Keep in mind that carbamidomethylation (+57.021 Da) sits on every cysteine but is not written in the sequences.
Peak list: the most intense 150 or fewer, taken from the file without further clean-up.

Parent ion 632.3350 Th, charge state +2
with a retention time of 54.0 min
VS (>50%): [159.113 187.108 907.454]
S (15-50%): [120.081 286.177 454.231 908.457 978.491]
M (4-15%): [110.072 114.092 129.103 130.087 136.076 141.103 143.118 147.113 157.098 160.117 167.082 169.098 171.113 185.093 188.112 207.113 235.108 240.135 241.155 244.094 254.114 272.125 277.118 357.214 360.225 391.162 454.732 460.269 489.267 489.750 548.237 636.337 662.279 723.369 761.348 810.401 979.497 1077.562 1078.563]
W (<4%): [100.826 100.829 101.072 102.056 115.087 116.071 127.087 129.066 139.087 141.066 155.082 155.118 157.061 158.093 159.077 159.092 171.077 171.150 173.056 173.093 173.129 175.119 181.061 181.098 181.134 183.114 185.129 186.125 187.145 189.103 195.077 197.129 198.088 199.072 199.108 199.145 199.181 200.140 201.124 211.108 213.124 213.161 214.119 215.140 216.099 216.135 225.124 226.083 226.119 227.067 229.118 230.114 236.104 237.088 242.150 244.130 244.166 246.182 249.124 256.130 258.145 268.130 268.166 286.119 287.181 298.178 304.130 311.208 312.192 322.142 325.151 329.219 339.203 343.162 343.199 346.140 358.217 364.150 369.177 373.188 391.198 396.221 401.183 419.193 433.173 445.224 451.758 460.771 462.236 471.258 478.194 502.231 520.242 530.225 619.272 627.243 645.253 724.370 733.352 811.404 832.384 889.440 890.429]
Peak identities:
159.11: a(2)
187.11: b(2)
907.45: y(8)
286.18: b(3)
454.23: y(8)^2
908.46: y(8) iso1
978.49: y(9)
120.08: immonium F
454.73: y(8)^2 iso1
1077.56: y(10)
810.40: y(7)
147.11: y(1)
254.11: internal-PSS-H2O
129.10: y(1)-H2O
207.11: internal-SF-CO
357.21: b(4)
185.09: internal-PS
167.08: internal-PS-H2O
723.37: y(6)
157.10: internal-PS-CO
979.50: y(9) iso1
360.23: y(3)
130.09: y(1)-NH3
143.12: internal-VA-CO
277.12: internal-FE
489.75: y(9)^2
1078.56: y(10) iso1
171.11: internal-VA
235.11: internal-SF
272.13: internal-PSS
489.27: y(4)
391.16: internal-FEN
244.09: internal-EN
160.12: a(2) iso1
169.10: b(2)-H2O
188.11: b(2) iso1
636.34: y(5)
662.28: internal-PSSFEN
548.24: internal-PSSFE
287.18: b(3) iso1
246.18: y(2)
811.40: y(7) iso1
419.19: internal-PSSF
304.13: internal-SSF-H2O
343.20: y(3)-NH3
186.13: internal-NV-CO
102.06: immonium E
268.17: b(3)-H2O
724.37: y(6) iso1
199.15: internal-VV
471.26: y(4)-H2O
226.08: internal-EN-H2O
171.15: internal-VV-CO
249.12: internal-FE-CO
214.12: internal-NV
889.44: y(8)-H2O
325.15: internal-ENV-H2O
329.22: a(4)
890.43: y(8)-NH3
216.10: internal-EN-CO
445.22: y(8)-H2O^2
339.20: b(4)-H2O
256.13: internal-APS
346.14: internal-SFE-H2O
343.16: internal-ENV
358.22: b(4) iso1
478.19: internal-SFEN
322.14: internal-SSF
364.15: internal-SFE
Sequences that fit:
  SVVAPSSFENVK (confidence 99%)
Monoisotopic mass: 1262.6507 Da | Error: +3.8 ppm | Matched intensity: 78%

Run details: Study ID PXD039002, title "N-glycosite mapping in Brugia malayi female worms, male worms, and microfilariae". Sample from Brugia malayi. Protease for the digest: trypsin. Acquisition details: instrument Q Exactive, fragmentation HCD.